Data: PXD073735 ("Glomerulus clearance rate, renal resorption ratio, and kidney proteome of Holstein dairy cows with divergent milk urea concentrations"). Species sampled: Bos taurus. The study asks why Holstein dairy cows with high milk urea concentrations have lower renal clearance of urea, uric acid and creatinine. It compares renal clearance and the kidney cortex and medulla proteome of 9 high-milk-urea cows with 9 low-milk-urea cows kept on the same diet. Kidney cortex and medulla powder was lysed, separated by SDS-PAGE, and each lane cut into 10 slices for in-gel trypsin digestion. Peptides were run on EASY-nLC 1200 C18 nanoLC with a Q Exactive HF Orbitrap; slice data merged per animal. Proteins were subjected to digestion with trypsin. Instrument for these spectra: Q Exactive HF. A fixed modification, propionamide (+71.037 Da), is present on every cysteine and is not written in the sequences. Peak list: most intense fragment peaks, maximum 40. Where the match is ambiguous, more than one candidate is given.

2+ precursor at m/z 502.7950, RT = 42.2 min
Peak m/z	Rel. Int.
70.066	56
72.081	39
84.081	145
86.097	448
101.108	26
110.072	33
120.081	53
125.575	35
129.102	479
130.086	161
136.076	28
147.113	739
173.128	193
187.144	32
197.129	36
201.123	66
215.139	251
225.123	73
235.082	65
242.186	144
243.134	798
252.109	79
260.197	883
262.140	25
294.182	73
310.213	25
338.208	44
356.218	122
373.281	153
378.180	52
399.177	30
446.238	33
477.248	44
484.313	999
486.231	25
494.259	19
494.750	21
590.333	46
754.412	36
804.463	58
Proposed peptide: TVTLLVCGK (99%)
Precursor error: +1.8 ppm
Share of listed intensity explained: 37%
Cleavages seen: 5 of 8
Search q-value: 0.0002
Source protein: Na(+)/H(+) exchange regulatory cofactor NHE-RF3 (PDZK1, Q3T0X8)
Location: 448-456
Observed mass: 1003.575 Da
Residues the ladder does not order: T1-V2, T3-L4, C7-G8
Annotated peaks: immonium V = 72.081 | immonium K-NH3 = 84.081 | immonium L/I = 86.097 | immonium K = 101.108 | y1-H2O = 129.102 | y1-NH3 = 130.086 | y1 = 147.113 | a2 = 173.128 | b2 = 201.123 | y3 = 378.180 | y4 = 477.248 | y5 = 590.333 | y7 = 804.463